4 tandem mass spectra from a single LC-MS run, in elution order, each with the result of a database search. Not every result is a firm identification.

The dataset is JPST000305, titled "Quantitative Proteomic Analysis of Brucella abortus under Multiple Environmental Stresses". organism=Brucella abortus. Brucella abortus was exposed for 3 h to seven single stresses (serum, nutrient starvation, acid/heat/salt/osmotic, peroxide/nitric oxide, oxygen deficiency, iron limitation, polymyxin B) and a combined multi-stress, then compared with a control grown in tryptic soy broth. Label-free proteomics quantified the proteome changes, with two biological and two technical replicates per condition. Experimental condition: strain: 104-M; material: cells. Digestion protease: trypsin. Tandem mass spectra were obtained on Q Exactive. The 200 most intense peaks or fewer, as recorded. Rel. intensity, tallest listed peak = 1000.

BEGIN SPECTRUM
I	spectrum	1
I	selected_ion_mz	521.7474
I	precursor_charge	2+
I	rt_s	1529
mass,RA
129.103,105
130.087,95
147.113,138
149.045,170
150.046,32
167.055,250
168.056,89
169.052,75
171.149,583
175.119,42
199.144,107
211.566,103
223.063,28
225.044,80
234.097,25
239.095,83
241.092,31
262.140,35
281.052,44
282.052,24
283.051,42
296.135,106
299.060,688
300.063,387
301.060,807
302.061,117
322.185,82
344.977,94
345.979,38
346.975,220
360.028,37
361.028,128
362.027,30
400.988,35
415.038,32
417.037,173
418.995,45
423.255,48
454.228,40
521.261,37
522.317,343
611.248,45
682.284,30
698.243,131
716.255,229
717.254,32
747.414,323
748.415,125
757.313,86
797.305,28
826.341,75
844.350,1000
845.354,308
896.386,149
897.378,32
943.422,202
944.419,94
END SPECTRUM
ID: VVSGMDAVDK, carrying a sodium ion in place of a proton (+21.982 Da) at an undetermined site [0.90]
Protein match: Probable peptidyl-prolyl cis-trans isomerase (ppi, Q57D43)
Assignments:
129.103  y1-H2O
130.087  y1-NH3
147.113  y1
171.149  a2
199.144  b2
262.140  y2
611.248  b6
682.284  b7
757.313  y7
826.341  y8-H2O
844.350  y8
845.354  y8 iso1
896.386  b9
943.422  y9
944.419  y9 iso1

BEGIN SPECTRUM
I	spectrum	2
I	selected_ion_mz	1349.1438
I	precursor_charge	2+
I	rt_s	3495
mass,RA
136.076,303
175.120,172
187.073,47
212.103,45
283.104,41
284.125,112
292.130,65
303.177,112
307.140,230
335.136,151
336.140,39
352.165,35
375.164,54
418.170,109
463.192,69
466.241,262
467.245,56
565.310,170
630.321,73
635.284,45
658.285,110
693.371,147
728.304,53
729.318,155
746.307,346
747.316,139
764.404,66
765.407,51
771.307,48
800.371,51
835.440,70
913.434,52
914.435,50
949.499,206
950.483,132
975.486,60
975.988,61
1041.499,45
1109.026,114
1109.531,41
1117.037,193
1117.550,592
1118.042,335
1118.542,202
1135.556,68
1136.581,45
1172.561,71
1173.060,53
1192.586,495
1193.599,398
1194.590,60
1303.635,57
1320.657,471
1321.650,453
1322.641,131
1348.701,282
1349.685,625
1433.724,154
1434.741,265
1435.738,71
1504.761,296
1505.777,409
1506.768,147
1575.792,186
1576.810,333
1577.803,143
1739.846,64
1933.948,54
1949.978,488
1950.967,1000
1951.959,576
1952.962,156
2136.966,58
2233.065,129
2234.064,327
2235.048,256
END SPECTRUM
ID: GGGYQPGEPNYAAIQGWNAAQVYQR picked at isotope +2 [0.99]
Mods: none
Protein match: Lytic murein transglycosylase, hypothetical (BruAb1_1807, Q57B61)
Stretches of unproven order: G1-Y4, P6-E8, P9-Y11
Assignments:
136.076  Y immonium
175.120  y1
187.073  internal GE
212.103  internal PN
284.125  internal PGE
292.130  internal YQ
303.177  y2
307.140  a4
335.136  b4
336.140  b4 iso1
375.164  internal PNY
463.192  b5
466.241  y3
467.245  y3 iso1
565.310  y4
630.321  internal PNYAAI
658.285  internal PGEPNY
693.371  y5
728.304  b8-H2O
746.307  b8
747.316  b8 iso1
764.404  y6
765.407  y6 iso1
835.440  y7
949.499  y8
975.486  y17(2+)
975.988  y17(2+) iso1
1117.037  y20(2+)
1135.556  y9
1172.561  y21-NH3(2+)
1173.060  y21-NH3(2+) iso1
1192.586  y10
1193.599  y10 iso1
1303.635  y11-NH3
1320.657  y11
1321.650  y11 iso1
1433.724  y12
1504.761  y13
1575.792  y14
1949.978  y17
1950.967  y17 iso1
1951.959  y17 iso2
1952.962  y17 iso3
2233.065  y20
2234.064  y20 iso1

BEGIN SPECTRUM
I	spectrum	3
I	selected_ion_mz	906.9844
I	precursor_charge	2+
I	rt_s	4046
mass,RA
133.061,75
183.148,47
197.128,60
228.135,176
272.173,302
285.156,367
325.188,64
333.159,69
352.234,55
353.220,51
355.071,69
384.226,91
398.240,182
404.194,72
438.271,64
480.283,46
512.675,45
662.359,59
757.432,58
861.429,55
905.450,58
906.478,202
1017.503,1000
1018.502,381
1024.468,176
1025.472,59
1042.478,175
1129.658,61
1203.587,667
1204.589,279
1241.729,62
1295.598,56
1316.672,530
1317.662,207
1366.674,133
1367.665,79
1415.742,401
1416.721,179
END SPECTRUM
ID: LNGIVIWPEEGVARPY [0.90]
Mods: none
Protein match: Lipoprotein (BruAb1_1895, Q57AX9)
Stretches of unproven order: L1-N2, P8-E10, G11-Y16
Assignments:
228.135  b2
285.156  b3
384.226  internal NGIV
398.240  b4
480.283  b5-NH3
662.359  y6
1017.503  y9
1018.502  y9 iso1
1203.587  y10
1204.589  y10 iso1
1316.672  y11
1415.742  y12

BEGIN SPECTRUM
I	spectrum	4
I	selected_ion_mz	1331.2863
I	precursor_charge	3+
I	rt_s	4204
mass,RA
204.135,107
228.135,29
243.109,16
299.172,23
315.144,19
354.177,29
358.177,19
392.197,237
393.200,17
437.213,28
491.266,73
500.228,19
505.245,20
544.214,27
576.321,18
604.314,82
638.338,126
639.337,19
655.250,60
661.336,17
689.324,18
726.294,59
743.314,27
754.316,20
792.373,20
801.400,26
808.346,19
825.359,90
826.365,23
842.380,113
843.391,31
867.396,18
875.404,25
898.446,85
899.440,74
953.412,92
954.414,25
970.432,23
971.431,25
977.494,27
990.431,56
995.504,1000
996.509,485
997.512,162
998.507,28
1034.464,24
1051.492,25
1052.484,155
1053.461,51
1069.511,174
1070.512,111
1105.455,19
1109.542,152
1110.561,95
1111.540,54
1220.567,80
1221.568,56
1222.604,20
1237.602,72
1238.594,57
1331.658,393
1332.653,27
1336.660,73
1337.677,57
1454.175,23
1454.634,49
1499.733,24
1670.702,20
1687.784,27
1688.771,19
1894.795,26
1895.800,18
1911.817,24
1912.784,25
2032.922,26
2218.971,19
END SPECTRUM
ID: GDANWQAVQVPAGQTYAW(ox)DDNSTYVQNPPYFVGMGK picked at isotope +1 [0.80]; GDANWQAVQVP(ox)AGQTYAWDDNSTYVQNPPYFVGMGK picked at isotope +1 [0.10]
Protein match: Aconitate hydratase (acnA, Q57FS8)
Assignments (top candidate):
204.135  y2
228.135  internal VQ
243.109  internal QN
299.172  internal QAV
315.144  internal WQ
354.177  internal PAGQ
358.177  internal PPY
392.197  y4
393.200  y4 iso1
437.213  internal QNPP
491.266  y5
500.228  internal ANWQ
505.245  internal YVQN
544.214  b5
604.314  internal PPYFV
638.338  y6
639.337  y6 iso1
655.250  b6-NH3
661.336  internal PPYFVG
726.294  b7-NH3
743.314  b7
792.373  y14-NH3(2+)
801.400  y7
825.359  b8-NH3
826.365  b8-NH3 iso1
842.380  b8
843.391  b8 iso1
898.446  y8
953.412  b9-NH3
954.414  b9-NH3 iso1
970.432  b9
971.431  b9 iso1
995.504  y9
996.509  y9 iso1
997.512  y9 iso2
998.507  y9 iso3
1051.492  b10-H2O
1052.484  b10-NH3
1069.511  b10
1070.512  b10 iso1
1109.542  y10
1220.567  b12-NH3
1221.568  b12-NH3 iso1
1237.602  b12
1336.660  y12
1499.733  y13